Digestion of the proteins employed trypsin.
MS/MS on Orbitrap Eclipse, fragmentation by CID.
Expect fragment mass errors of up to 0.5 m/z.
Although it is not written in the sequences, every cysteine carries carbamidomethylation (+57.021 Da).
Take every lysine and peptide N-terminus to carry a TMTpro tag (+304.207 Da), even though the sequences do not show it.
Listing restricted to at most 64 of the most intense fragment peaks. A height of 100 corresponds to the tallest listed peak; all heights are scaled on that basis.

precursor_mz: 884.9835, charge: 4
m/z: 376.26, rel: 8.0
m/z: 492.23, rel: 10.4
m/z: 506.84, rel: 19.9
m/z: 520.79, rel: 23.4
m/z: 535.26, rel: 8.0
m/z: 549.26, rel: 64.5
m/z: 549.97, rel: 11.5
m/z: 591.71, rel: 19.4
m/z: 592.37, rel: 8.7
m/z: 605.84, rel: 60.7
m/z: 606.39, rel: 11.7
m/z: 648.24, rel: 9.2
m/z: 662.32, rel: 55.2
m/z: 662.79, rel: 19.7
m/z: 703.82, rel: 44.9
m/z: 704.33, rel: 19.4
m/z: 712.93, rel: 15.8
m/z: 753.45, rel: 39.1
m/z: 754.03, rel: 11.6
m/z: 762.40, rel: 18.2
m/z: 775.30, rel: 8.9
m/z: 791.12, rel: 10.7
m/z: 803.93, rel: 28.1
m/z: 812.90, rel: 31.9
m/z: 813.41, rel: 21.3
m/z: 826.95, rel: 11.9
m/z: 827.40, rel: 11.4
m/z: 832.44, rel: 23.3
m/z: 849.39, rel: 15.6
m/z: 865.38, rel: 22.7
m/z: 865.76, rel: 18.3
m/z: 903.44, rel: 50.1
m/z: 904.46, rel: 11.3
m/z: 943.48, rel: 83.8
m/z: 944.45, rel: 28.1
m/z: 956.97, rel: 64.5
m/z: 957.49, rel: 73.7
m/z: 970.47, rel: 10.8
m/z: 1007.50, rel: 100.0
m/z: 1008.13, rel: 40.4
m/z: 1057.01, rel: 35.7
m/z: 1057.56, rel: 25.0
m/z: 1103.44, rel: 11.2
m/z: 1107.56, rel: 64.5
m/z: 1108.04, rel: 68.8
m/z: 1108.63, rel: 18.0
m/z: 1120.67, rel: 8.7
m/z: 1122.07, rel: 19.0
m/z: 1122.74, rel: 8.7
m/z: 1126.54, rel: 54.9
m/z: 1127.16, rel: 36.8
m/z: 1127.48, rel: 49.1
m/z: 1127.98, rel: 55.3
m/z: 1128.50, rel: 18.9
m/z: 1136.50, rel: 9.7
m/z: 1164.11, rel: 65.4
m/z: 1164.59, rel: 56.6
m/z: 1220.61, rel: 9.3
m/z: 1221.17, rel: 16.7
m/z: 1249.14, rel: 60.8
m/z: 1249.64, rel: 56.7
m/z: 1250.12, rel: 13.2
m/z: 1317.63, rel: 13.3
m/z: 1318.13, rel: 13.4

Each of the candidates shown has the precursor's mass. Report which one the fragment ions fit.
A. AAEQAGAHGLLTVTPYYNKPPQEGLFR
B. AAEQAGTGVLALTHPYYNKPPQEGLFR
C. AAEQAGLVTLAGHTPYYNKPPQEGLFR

The answer is AAEQAGAHGLLTVTPYYNKPPQEGLFR, option A.

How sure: 99%
Annotation:
| m/z | ion |
|---|---|
| 376.26 | b1 |
| 492.23 | y4 |
| 520.79 | b8^2 |
| 549.26 | b9^2 |
| 605.84 | b10^2 |
| 662.32 | b11^2 |
| 704.33 | b4 |
| 712.93 | b12^2 |
| 762.40 | b13^2 |
| 775.30 | b5 |
| 803.93 | b14-H2O^2 |
| 812.90 | b14^2 |
| 826.95 | y11^2 |
| 832.44 | b6 |
| 865.76 | b19^3 |
| 903.44 | b7 |
| 904.46 | b7 M+1 |
| 943.48 | y8 |
| 944.45 | y8 M+1 |
| 957.49 | y13^2 |
| 1007.50 | y14^2 |
| 1057.01 | y15^2 |
| 1108.04 | y16^2 |
| 1164.11 | y17^2 |
| 1221.17 | y18^2 |
| 1249.14 | y19^2 |
| 1318.13 | y20^2 |